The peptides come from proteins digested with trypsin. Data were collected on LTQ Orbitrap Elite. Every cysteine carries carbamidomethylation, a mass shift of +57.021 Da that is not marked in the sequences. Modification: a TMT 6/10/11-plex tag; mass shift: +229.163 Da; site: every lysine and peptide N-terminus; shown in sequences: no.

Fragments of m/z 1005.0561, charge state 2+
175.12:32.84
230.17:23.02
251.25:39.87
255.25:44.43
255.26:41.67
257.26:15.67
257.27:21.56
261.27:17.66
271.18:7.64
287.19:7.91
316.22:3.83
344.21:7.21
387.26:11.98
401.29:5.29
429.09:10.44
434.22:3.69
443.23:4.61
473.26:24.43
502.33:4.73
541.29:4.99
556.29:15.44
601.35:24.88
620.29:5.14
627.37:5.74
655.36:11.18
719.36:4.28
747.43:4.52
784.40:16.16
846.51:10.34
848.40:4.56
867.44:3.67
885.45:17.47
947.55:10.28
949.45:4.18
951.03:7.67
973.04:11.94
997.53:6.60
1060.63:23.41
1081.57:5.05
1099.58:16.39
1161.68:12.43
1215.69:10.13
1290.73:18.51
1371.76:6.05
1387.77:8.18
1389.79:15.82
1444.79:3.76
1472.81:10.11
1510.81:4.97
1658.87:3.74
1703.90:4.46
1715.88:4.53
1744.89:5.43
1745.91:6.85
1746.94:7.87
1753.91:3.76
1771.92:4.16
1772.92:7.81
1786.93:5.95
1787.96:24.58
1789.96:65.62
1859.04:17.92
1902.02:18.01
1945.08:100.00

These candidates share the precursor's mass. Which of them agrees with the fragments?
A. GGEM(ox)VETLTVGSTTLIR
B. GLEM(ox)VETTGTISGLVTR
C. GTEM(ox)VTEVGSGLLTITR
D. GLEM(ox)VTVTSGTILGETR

Answer: A

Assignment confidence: very likely
Ion assignments:
175.12: y1
473.26: b3
1060.63: y10
230.17: tag ion
1290.73: y12
885.45: b7-64
1099.58: b9-64
784.40: b6-64
1389.79: y13
556.29: b4-64
1161.68: y11
973.04: parent-64^2
655.36: b5-64
846.51: y8
947.55: y9
287.19: b1
271.18: y2-17
344.21: b2
401.29: y3
620.29: b4
502.33: y4
848.40: b6
747.43: y7
719.36: b5
949.45: b7
316.22: a2